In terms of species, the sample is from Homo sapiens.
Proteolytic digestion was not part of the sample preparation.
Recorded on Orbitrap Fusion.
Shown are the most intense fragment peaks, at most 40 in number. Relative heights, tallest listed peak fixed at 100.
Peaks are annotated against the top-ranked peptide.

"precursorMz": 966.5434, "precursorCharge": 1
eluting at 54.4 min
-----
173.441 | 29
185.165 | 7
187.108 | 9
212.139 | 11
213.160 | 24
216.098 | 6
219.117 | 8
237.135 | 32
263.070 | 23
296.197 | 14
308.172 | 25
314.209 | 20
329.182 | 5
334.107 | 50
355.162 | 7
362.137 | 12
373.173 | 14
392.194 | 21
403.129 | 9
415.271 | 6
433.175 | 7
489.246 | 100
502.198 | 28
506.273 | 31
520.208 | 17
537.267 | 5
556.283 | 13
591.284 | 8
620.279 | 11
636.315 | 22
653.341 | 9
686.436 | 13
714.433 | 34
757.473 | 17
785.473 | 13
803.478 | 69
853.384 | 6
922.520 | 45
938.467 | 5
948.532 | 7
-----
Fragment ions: a(2) (185.165), b(2) (213.160), b(3) (314.209), y(4)-NH3 (489.246), y(4) (506.273), y(5)-NH3 (636.315), y(5) (653.341), a(6) (686.436), b(6) (714.433), a(7) (757.473), b(7) (785.473), precursor-H2O (948.532)
First choice: VITFPRAY
Probability correct: 0.99
Calculated mass: 965.5335 Da | Error: +2.8 ppm | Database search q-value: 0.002 | Neutral mass: 965.536 Da | Order not fixed by the main ion series: V1-I2, P5-R6